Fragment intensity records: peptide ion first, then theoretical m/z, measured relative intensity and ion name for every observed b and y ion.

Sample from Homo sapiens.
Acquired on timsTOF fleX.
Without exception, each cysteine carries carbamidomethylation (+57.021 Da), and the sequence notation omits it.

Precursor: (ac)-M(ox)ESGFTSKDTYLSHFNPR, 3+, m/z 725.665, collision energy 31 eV
386.215 [45] <y3>,
463.149 [43] <b4>,
533.283 [81] <y4>,
567.788 [52] <y9 2+>,
571.737 [75] <b10 2+>,
625.302 [100] <y10 2+>,
653.269 [69] <b11 2+>,
670.342 [53] <y5>,
757.374 [58] <y6>,
783.389 [45] <y13 2+>,
798.297 [38] <b7>,
856.923 [65] <y14 2+>,
870.458 [33] <y7>,
885.434 [71] <y15 2+>,
926.392 [30] <b8>,
993.471 [100] <y17 2+>,
1041.419 [36] <b9>,
1142.467 [69] <b10>,
1305.530 [42] <b11>

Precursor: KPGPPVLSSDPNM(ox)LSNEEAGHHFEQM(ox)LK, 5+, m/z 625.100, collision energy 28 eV
380.229 [27] <b4>,
535.291 [11] <y4>,
576.350 [85] <b6>,
607.293 [58] <y10 2+>,
664.333 [27] <y5>,
668.832 [100] <b13 2+>,
671.814 [67] <y11 2+>,
689.434 [55] <b7>,
776.466 [11] <b8>,
793.357 [61] <y13 2+>,
811.402 [31] <y6>,
836.873 [58] <y14 2+>,
863.499 [26] <b9>,
978.525 [47] <b10>

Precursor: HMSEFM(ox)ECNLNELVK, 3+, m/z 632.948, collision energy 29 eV
454.667 [33] <b7 2+>,
495.258 [47] <y8 2+>,
559.779 [48] <y9 2+>,
591.704 [50] <b9 2+>,
602.351 [48] <y5>,
632.250 [39] <b5>,
633.297 [58] <y10 2+>,
648.246 [100] <b10 2+>,
715.435 [48] <y6>,
769.789 [52] <b12 2+>,
779.285 [37] <b6>,
829.478 [65] <y7>,
908.328 [53] <b7>,
989.508 [46] <y8>,
1118.551 [20] <y9>,
1182.401 [6] <b9>